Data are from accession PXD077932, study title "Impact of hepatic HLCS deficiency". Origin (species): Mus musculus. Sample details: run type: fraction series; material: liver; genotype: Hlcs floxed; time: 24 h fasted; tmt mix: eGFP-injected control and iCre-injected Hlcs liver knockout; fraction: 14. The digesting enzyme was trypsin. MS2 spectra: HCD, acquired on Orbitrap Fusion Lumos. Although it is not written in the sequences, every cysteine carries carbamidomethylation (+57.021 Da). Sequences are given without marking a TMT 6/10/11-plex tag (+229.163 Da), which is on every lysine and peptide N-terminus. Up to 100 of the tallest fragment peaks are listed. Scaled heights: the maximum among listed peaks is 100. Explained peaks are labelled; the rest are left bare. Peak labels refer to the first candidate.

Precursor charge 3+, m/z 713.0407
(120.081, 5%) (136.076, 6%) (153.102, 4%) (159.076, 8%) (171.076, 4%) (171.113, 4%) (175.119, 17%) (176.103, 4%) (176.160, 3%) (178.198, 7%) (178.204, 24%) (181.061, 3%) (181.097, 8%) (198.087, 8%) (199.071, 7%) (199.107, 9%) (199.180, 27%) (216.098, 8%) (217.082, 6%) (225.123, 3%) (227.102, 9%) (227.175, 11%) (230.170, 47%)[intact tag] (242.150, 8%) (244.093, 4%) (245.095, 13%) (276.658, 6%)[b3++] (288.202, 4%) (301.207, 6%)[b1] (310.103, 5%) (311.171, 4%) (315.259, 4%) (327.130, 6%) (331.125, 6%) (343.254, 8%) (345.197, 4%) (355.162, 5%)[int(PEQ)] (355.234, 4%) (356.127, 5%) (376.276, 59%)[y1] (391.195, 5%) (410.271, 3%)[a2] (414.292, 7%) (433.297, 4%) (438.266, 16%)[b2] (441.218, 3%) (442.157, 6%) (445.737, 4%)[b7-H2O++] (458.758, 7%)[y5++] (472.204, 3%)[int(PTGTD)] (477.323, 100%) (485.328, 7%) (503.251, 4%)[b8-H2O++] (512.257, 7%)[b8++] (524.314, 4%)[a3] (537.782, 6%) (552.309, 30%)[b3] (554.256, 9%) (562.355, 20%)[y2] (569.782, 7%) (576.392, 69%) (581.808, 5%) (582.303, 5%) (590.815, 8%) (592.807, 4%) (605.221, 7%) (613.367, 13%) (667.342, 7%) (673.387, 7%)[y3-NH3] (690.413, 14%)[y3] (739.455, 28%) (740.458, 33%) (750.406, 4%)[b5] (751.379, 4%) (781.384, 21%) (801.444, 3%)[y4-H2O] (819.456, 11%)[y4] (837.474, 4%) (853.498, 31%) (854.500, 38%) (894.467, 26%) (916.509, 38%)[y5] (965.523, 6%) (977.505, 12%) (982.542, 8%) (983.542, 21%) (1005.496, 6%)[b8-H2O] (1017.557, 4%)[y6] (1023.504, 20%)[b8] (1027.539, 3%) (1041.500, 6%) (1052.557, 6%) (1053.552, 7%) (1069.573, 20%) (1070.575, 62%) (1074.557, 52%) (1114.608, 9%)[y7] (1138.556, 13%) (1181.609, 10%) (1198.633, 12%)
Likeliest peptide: AHNPTGTDPTPEQWK
Probability correct: 0.99
PTMs: only the fixed ones; Elemental formula: C89[13C]8H147N23[15N]2O29; Calculated monoisotopic mass: 2136.1006 Da; Precursor error: -0.1 ppm; Backbone bonds with an ion: 11 of 14; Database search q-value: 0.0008; Source protein: Aspartate aminotransferase, cytoplasmic (Got1, P05201); Protein positions: 193-207; Species: Mus musculus; Observed mass: 2136.100 Da; Specificity: one end was not made by the enzyme; Stretches of unproven order: P4-T5, G6-D8